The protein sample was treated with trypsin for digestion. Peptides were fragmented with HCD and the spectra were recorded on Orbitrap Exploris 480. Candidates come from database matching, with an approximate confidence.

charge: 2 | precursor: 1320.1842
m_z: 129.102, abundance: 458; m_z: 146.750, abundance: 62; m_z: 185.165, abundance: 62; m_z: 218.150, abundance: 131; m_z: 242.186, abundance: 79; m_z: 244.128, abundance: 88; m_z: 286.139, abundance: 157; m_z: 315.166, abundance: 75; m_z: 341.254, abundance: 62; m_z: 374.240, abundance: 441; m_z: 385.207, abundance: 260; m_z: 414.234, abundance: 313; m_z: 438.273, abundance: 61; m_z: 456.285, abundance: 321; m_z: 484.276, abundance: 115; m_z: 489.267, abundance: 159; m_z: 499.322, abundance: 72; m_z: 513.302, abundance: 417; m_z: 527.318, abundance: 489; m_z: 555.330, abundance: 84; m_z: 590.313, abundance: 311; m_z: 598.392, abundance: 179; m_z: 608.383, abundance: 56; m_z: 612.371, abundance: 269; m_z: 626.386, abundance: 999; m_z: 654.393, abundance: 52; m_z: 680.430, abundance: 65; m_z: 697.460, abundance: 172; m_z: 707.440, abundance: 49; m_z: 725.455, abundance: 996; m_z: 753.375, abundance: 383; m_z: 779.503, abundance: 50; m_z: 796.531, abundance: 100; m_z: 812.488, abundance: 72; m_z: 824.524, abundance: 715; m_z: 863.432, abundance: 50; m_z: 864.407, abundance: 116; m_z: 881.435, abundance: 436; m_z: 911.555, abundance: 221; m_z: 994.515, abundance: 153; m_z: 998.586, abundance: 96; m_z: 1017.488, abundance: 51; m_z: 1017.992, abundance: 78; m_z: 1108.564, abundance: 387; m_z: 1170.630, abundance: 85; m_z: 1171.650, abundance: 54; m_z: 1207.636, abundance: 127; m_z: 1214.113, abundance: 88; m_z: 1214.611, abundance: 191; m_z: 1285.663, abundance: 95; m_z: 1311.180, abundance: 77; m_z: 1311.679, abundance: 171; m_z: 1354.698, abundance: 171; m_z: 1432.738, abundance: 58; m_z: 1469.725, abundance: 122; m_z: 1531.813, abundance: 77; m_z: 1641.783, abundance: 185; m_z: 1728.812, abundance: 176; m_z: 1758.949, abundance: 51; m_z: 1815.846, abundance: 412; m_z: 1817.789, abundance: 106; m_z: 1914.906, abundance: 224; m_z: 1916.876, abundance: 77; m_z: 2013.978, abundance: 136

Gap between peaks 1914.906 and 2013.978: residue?
They sit 99.072 apart, and that matches valine (V) (residue mass 99.068).

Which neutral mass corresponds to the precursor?
The calculation (m/z − 1.00728) × 2 returns 2638.354 Da.

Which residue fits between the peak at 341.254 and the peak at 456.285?
The distance between the peaks is 115.031, which fits the residue mass of aspartate (D), 115.027.

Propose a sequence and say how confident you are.
VLKDAVVVSSGDDFVNIQYTDGVAK
Estimated confidence: very strong

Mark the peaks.
b6: 626.39
b7: 725.46
b8: 824.52
b5: 527.32
y1-H2O: 129.10
y4: 374.24
y8: 881.44
y17: 1815.85
y10: 1108.56
y7: 753.38
b4: 456.29
int. KDAV: 414.23
y6: 590.31
int. DAVV: 385.21
y18: 1914.91
b9: 911.56
y23²⁺ M+1: 1214.61
y15: 1641.78
a6: 598.39
y16: 1728.81
a7: 697.46
parent-NH3²⁺: 1311.68
y12: 1354.70
y5: 489.27
int. DAV: 286.14
y9: 994.52
y19: 2013.98
y2: 218.15
y11: 1207.64
y13: 1469.73
y8-NH3: 864.41
a8: 796.53
b10: 998.59
b13: 1285.66
int. KD: 244.13
y23²⁺: 1214.11
b12: 1170.63
int. LK: 242.19
parent-H2O²⁺: 1311.18
b15: 1531.81
int. KDA: 315.17
a5: 499.32
a2: 185.17
b3: 341.25
b4-H2O: 438.27
b14: 1432.74
y8-H2O: 863.43
b7-H2O: 707.44

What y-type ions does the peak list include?
y2, y4, y5, y6, y7, y8, y9, y10, y11, y12, y13, y15, y16, y17, y18, y19 and y23.

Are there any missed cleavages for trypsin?
1 (after K3).

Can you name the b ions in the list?
b3, b4, b5, b6, b7, b8, b9, b10, b12, b13, b14 and b15.

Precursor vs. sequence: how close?
The error is +1.8 ppm, given a calculated m/z of 1320.1818.